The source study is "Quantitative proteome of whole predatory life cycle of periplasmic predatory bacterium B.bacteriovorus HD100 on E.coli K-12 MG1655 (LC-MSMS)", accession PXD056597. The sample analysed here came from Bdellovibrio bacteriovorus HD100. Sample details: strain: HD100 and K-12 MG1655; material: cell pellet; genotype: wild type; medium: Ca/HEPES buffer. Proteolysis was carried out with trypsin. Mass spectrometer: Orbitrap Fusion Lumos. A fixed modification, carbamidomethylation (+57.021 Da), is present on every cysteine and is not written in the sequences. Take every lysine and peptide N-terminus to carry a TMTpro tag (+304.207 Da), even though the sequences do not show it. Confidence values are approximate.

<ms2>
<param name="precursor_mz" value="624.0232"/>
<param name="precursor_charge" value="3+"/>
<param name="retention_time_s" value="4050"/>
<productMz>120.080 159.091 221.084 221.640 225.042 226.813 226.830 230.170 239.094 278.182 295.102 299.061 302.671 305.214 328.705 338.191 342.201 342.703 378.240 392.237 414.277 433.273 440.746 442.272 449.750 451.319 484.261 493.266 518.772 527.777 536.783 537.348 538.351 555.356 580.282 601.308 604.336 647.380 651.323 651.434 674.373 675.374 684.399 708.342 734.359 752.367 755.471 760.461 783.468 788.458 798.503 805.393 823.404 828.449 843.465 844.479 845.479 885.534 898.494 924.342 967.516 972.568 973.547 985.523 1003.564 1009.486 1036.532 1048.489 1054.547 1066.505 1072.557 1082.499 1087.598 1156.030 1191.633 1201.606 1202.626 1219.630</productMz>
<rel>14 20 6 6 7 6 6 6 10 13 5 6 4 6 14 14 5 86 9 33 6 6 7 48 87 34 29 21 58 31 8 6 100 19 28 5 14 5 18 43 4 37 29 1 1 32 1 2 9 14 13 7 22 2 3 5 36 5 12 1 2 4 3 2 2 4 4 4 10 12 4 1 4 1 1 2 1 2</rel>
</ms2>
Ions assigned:
| m/z | ion |
|---|---|
| 451.32 | y1 |
| 538.35 | y2 |
| 651.43 | y3 |
| 798.50 | y4 |
| 885.53 | y5 |
| 972.57 | y6 |
| 1087.60 | y7 |
| 442.27 | b1 |
| 221.64 | b1^2 |
| 555.36 | b2 |
| 278.18 | b2^2 |
| 684.40 | b3 |
| 342.70 | b3^2 |
| 783.47 | b4 |
| 392.24 | b4^2 |
| 898.49 | b5 |
| 449.75 | b5^2 |
| 985.52 | b6 |
| 493.27 | b6^2 |
| 1072.56 | b7 |
| 536.78 | b7^2 |
| 1219.63 | b8 |
| 537.35 | b2-H2O |
| 440.75 | b5-H2O^2 |
| 967.52 | b6-H2O |
| 484.26 | b6-H2O^2 |
| 1054.55 | b7-H2O |
| 527.78 | b7-H2O^2 |
| 1201.61 | b8-H2O |
| 601.31 | b8-H2O^2 |
| 414.28 | a1 |
| 755.47 | a4 |
| 1191.63 | a8 |
| 342.20 | internal LEV |
| 120.08 | imm F |
| 305.21 | intact tag |
Possible identities:
- HLEVDSSFLSK (prob. 99%)
PTMs: only the fixed ones
Molecular formula: C72[13C]14H138N16[15N]4O25
Error: -0.8 ppm
Species: Bdellovibrio bacteriovorus
Precursor neutral mass: 1869.048 Da